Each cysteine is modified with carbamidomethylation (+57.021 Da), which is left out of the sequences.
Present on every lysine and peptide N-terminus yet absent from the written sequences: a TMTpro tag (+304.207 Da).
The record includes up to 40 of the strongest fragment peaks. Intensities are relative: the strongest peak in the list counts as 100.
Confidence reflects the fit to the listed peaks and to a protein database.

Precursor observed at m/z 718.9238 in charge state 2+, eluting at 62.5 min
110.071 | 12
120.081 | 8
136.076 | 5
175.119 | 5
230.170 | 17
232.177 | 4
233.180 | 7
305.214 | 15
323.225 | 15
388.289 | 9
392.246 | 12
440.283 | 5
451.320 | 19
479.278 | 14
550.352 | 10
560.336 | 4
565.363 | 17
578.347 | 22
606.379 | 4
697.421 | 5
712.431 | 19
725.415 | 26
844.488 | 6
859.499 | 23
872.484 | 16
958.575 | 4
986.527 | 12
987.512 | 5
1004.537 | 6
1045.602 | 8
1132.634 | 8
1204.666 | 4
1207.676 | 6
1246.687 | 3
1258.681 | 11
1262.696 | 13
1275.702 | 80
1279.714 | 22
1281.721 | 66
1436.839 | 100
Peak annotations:
* 120.081 = immonium F
* 305.214 = tag ion
* 392.246 = b1
* 451.320 = y1
* 479.278 = b2
* 550.352 = a3
* 560.336 = b3-H2O
* 565.363 = y2
* 578.347 = b3
* 697.421 = a4
* 712.431 = y3
* 725.415 = b4
* 844.488 = a5
* 859.499 = y4
* 872.484 = b5
* 958.575 = y5
* 986.527 = b6
* 1045.602 = y6
* 1436.839 = precursor
Suggested sequence: SSVFFNK (prob. 0.99)
PTMs: only the fixed ones | Monoisotopic mass: 1435.8320 Da | Cleavages seen: 6 of 6 | Stretches of unproven order: none

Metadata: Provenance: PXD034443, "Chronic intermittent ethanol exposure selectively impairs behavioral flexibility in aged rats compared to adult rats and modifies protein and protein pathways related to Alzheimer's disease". Sample origin: Rattus norvegicus. Sample details: material: hippocampus; time: young adult (8 weeks old at start); tmt mix: ethanol gavage and water gavage rats; fraction: 19. Enzymatic digestion was performed using trypsin. What were the spectra measured on? Q Exactive HF.